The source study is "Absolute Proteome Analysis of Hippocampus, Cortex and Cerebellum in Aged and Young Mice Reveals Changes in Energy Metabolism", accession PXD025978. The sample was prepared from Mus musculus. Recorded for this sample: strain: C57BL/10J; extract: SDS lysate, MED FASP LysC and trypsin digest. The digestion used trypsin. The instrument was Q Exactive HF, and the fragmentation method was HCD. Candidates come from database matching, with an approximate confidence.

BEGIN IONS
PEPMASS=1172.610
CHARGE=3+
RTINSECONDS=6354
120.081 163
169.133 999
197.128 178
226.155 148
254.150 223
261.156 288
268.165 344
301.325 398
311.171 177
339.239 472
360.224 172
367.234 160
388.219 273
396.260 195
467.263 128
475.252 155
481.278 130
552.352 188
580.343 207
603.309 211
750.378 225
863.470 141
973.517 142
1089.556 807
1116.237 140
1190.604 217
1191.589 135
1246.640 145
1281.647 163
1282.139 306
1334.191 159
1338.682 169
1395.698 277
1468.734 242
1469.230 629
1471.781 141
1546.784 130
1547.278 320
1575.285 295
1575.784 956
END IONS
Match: LGPVGGVFNLAMVLRDAMLENQTPELFQDVNK (good, 90%)
Modified residues: none | Formula: C156H251N41O47S2 | Matched intensity: 67% | Bond coverage: 14 of 31 | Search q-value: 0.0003 | Organism: Mus musculus
Peak identities:
261.16	y2
360.22	y3
475.25	y4
603.31	y5
750.38	y6
863.47	y7
1089.56	y9
1190.60	y10
1281.65	y22 2+
1468.73	y25 2+
1546.78	y27 2+
1575.29	y28 2+
268.17	b3
367.23	b4
481.28	b6
580.34	b7
339.24	a4
552.35	a7
254.15	internal GPV
311.17	internal GPVG
120.08	Imm-F
1282.14	y22 2+ isotope
1469.23	y25 2+ isotope
1547.28	y27 2+ isotope
1575.78	y28 2+ isotope